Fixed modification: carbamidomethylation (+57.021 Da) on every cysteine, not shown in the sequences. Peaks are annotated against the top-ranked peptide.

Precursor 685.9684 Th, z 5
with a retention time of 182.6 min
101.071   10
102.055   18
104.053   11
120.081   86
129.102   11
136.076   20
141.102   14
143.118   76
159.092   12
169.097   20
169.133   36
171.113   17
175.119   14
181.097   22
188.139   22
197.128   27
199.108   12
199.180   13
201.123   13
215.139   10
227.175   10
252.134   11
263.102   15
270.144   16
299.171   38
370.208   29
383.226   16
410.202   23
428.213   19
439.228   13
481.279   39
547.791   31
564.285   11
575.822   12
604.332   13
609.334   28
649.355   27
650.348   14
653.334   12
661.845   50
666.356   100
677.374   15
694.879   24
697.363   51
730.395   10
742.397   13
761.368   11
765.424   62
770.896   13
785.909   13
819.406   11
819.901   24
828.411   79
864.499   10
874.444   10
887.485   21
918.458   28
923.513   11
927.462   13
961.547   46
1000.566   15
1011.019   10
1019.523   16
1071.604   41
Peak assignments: 175.119 y1; 439.228 y3; 609.334 y5; 666.356 y6; 765.424 y7; 864.499 y8; 961.547 y9; 481.279 y9++; 694.879 y14++; 730.395 y15++; 547.791 b9++; 604.332 b10++; 661.845 b11++; 697.363 b12++; 770.896 b13++; 828.411 b14++; 927.462 b16++; 1019.523 b18++; 653.334 b11-NH3++; 819.406 b14-H2O++; 819.901 b14-NH3++; 918.458 b16-H2O++; 101.071 a1; 141.102 internal-AP-CO; 143.118 internal-GL-CO; 169.097 internal-AP; 169.133 internal-PV-CO; 171.113 internal-GL; 181.097 internal-PT-H2O; 197.128 internal-PV; 199.108 internal-PT; 201.123 internal-LS; 215.139 internal-TL; 252.134 internal-PAT-H2O; 263.102 internal-FD; 270.144 internal-PAT; 383.226 internal-PTLA; 428.213 internal-PATGT; 120.081 imm F; 136.076 imm Y
Putative peptide: QRPIHLSFDIDAFDPTLAPATGTPVVGGLTYR 99%
Chemical formula: C156H241N41O46
Calculated mass: 3424.7779 Da
Error: +8.1 ppm
Explained intensity: 73%
Cleavages seen: 16 of 31
From protein: Arginase-2, mitochondrial (ARG2, P78540)
Location: 243-274
Organism: Homo sapiens
Observed mass: 3424.806 Da

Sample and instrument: Biological source: Homo sapiens. Sample details: material: prostate tissue (FFPE radical prostatectomy); extract: whole cell protein extract, SAX fractionated; method: Super-SILAC spike-in reference, Q Exactive. Digest: trypsin. The peptide ions were fragmented by HCD.